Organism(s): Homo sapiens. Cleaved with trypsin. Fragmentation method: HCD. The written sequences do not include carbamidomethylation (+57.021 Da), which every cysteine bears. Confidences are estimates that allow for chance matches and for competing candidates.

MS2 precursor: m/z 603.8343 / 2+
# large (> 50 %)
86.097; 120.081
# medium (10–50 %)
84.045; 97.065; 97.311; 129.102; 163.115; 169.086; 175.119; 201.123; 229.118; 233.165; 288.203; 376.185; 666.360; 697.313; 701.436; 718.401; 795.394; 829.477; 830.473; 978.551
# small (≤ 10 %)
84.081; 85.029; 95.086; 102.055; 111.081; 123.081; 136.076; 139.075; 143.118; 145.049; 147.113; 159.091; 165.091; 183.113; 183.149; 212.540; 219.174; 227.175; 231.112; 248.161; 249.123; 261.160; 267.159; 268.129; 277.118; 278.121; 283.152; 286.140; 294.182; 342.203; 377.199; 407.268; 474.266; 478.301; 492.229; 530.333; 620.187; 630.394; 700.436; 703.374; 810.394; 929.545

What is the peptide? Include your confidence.
LDFIILN(+0.98)ETK (99%)

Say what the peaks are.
{"y1": 147.113, "y2": 248.161, "y3": 377.199, "y4": 492.229, "y6": 718.401, "y8": 978.551, "b2": 229.118, "b3": 376.185, "b7": 830.473, "y1-H2O": 129.102, "a2": 201.123, "int II": 227.175, "int FI-CO": 233.165, "int FI": 261.160, "int ILN(+0.98)": 342.203, "imm. E-H2O": 84.045, "imm. K-NH3": 84.081, "imm. L/I": 86.097, "imm. E": 102.055, "imm. F": 120.081}

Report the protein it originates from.
Dipeptidyl peptidase 4 (DPP4, P27487), residues 514 to 523.

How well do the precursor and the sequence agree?
Theoretical m/z 603.8345; mass error -0.3 ppm.

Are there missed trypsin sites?
Zero.